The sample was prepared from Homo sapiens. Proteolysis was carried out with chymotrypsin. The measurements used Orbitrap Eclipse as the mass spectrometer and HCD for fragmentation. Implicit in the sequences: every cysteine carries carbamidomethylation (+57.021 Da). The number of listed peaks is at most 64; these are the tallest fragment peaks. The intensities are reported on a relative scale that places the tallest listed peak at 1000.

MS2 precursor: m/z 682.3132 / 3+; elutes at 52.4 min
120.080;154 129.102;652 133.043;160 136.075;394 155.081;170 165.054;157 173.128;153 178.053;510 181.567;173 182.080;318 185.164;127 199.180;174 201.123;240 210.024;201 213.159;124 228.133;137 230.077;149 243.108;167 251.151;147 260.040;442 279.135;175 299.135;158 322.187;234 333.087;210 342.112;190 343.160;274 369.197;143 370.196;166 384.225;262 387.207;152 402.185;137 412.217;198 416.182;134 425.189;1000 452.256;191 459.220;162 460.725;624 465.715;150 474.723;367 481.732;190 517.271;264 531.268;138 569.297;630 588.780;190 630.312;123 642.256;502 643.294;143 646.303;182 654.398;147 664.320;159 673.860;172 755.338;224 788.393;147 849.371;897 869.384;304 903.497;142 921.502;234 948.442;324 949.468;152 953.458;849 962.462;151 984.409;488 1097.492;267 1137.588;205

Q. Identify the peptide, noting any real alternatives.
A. MRKTCGDVLDNLKGDCY (almost certain, 99%)

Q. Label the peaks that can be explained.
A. 425.189 [b7^2+], 849.371 [b7], 642.256 [y5], 984.409 [y8], 136.075 [imm(Y)], 474.723 [b8^2+], 948.442 [b8], 182.080 [y1], 869.384 [y7], 343.160 [LDN internal], 1097.492 [y9], 755.338 [y6], 333.087 [CGD internal], 342.112 [y2], 588.780 [b10^2+], 133.043 [imm(C(cam))], 465.715 [b8-18^2+], 531.268 [b9^2+], 416.182 [b7-18^2+]

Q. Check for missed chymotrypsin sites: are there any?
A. Cleavage did not occur after L9 and L12; the total is 2.

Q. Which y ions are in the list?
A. y1, y2, y5, y6, y7, y8 and y9.

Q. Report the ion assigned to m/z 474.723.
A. m/z 474.723 = b8^2+; the first 8 residues (MRKTCGDV), charge 2+.

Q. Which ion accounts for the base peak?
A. The peak at m/z 425.189 belongs to b7^2+, i.e. the first 7 residues (MRKTCGD), charge 2+.